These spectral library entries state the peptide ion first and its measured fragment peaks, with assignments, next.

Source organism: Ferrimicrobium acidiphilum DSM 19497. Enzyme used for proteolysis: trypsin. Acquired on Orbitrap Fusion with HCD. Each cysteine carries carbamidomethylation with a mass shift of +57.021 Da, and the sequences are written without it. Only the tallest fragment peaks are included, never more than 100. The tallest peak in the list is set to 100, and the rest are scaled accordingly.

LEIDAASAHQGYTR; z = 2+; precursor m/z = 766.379
<peaks>
919.440 <100.0%> = y8
1176.541 <90.8%> = y11
645.318 <72.9%> = y12²⁺
990.479 <66.7%> = y9
761.373 <62.4%> = y6
243.134 <50.1%> = b2
1289.617 <47.5%> = y12
757.858 <45.9%> = precursor-NH3²⁺
1061.508 <41.2%> = y10
832.417 <40.5%> = y7
588.775 <32.8%> = y11²⁺
496.252 <28.9%> = y4
710.340 <24.5%> = y13²⁺+i
704.409 <22.4%>
709.834 <21.3%> = y13²⁺
531.259 <20.0%> = y10²⁺
748.850 <19.0%>
756.463 <18.1%>
510.693 <17.5%>
762.398 <17.1%>
215.140 <16.8%> = a2
317.426 <15.9%>
146.389 <15.6%>
188.231 <14.8%>
298.473 <14.7%>
139.944 <11.4%>
150.847 <11.4%>
150.643 <11.2%>
</peaks>
Confidence: high, 99%

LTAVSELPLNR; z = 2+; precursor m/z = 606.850
<peaks>
828.457 <100.0%> = y7
998.562 <45.2%> = y9
499.299 <38.9%> = y4
268.166 <34.0%> = b3-H2O
927.524 <29.8%> = y8
612.383 <24.3%> = y5
741.425 <19.5%> = y6
197.128 <18.0%> = b2-H2O
215.139 <10.5%> = b2
286.176 <8.9%> = b3
187.144 <8.8%> = a2
1099.608 <8.2%> = y10
357.249 <7.7%> = a4
143.118 <5.5%> = AV-CO internal
482.270 <5.1%> = y4-NH3
173.396 <3.9%>
142.122 <3.4%>
810.447 <3.3%> = y7-H2O
385.244 <3.2%> = b4
887.459 <3.2%>
601.320 <3.2%> = b6
171.113 <3.0%> = AV internal
173.092 <2.8%> = TA internal
175.119 <2.8%> = y1
583.308 <2.6%> = b6-H2O
272.161 <2.6%> = TAV internal
484.240 <2.5%>
811.439 <2.3%> = y7-NH3
986.528 <2.3%>
228.135 <2.2%> = LN internal
1109.594 <2.1%>
330.165 <2.0%> = SEL internal
597.844 <1.9%> = precursor-H2O²⁺
466.232 <1.9%>
152.107 <1.9%>
686.393 <1.8%>
472.277 <1.6%> = b5
339.237 <1.4%>
217.081 <1.4%> = SE internal
355.197 <1.4%>
145.097 <1.4%> = TA-CO internal
909.516 <1.4%> = y8-H2O
169.133 <1.3%>
187.108 <1.3%> = VS internal
772.439 <1.2%>
828.646 <1.2%>
387.191 <1.2%>
1082.593 <1.2%> = y10-NH3
258.145 <1.2%> = AVS internal
980.555 <1.1%> = y9-H2O
587.354 <1.1%>
289.163 <1.1%> = y2
927.744 <1.1%>
316.151 <1.1%> = VSE internal
</peaks>
Confidence: high, 99%